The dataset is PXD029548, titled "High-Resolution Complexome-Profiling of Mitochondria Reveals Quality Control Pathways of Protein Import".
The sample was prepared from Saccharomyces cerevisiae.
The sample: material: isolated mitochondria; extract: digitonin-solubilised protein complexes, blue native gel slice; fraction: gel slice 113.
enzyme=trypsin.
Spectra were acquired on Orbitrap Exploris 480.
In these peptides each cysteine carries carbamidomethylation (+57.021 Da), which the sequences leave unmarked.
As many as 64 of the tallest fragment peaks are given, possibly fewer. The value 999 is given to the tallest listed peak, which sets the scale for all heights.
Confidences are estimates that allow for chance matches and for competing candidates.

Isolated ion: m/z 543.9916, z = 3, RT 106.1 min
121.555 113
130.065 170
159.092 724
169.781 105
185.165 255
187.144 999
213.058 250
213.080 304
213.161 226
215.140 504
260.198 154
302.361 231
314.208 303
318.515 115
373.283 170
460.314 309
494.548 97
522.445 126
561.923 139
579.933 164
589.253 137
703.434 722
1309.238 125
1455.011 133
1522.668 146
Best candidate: TLVILGSGWGSVSLLK
Match confidence: 90%
Modifications: none | Elemental formula: C76H128N18O21 | Mass error: +1.7 ppm | Intensity explained: 65% | Cleavages seen: 6 of 15 | Protein: External NADH-ubiquinone oxidoreductase 1, mitochondrial (NDE1, P40215) | Organism: Saccharomyces cerevisiae | Measured neutral mass: 1628.953 Da
Matched peaks: 187.144 [y3++], 159.092 [imm(W)], 703.434 [y7], 215.140 [b2], 460.314 [y4], 314.208 [b3], 185.165 [internal-LV-CO], 213.161 [internal-LV], 373.283 [y3], 260.198 [y2]